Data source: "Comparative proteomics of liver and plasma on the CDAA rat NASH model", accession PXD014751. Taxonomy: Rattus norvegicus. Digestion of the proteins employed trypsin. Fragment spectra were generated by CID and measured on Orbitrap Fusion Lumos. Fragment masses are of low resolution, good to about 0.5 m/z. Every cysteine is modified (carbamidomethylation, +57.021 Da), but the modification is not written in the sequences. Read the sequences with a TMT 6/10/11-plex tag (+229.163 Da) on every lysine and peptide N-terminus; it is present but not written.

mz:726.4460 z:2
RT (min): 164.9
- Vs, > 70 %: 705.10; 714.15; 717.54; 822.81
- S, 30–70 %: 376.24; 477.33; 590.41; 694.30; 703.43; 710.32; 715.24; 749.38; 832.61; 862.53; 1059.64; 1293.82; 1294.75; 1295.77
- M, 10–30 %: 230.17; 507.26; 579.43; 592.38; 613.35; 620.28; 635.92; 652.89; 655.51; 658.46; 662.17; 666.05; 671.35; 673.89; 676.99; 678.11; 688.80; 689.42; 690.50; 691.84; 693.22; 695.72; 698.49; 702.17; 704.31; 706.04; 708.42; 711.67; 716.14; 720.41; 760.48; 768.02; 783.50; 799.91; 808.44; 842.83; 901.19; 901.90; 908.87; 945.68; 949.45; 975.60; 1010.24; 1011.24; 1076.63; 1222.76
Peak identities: 717.54 is precursor-H2O^2+ | 703.43 is y4 | 749.38 is b4 | 590.41 is y3 | 862.53 is b5 | 376.24 is y1 | 477.33 is y2 | 1059.64 is y7 | 832.61 is y5 | 507.26 is b2 | 975.60 is b6 | 945.68 is y6 | 620.28 is b3 | 704.31 is y4 isotope | 1076.63 is b7 | 592.38 is a3
Top candidate: YNLEILTK (0.99)
Mods: only the fixed ones; Molecular formula: C62[13C]8H116N12[15N]2O18; Precursor error: -1.8 ppm; Bonds covered: 7 of 7; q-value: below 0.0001; Observed mass: 1450.877 Da